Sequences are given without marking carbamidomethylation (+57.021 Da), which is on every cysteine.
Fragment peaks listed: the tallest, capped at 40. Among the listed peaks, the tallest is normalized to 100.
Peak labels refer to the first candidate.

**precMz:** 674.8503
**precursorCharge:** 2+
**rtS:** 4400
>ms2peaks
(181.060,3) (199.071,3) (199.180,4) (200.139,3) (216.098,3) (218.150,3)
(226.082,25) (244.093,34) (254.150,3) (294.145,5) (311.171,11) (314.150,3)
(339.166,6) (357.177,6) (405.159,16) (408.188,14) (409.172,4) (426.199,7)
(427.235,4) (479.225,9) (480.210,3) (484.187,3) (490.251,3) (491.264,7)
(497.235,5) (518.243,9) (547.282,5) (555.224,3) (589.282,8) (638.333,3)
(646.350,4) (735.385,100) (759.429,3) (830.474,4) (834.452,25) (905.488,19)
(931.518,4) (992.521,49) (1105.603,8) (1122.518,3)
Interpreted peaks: {"y(2)+ +AK": 218.150, "y(4)+ +CI": 491.264, "y(5)+ +F": 638.333, "y(6)+ +P": 735.385, "y(7)+ +V": 834.452, "y(8)+ +A": 905.488, "y(9)+ +S": 992.521, "y(10)+ +I": 1105.603, "b(2)+ +EN": 244.093, "b(3)+ +I": 357.177, "y(2)-H2O+": 200.139, "b(2)-H2O+": 226.082, "b(3)-H2O+": 339.166, "b(4)-H2O+": 426.199, "b(5)-H2O+": 497.235, "a(2)+": 216.098, "internal PFC": 405.159, "internal PFCI": 518.243, "internal PFCIA": 589.282}
Ranked matches:
1. ENISAVPFCIAK	almost certain, 99%
Molecular formula: C60H97N15O18S
Calculated monoisotopic mass: 1347.6857 Da
Precursor error: +0.3 ppm
Intensity explained: 77%
Backbone bonds with an ion: 8 of 11
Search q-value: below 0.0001
Source protein: Cadmium/zinc-transporting ATPase hma1 (KIW84_042571, A0A9D4XBI5)
Location: 720-731

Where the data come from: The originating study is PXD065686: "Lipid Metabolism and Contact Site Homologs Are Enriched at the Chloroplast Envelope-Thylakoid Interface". The sample analysed here came from Lathyrus oleraceus. Sample conditions: material: chloroplast membrane fraction; extract: sucrose gradient membrane fraction, in-gel tryptic digest. The digesting enzyme was trypsin. Acquisition was done on Orbitrap Eclipse.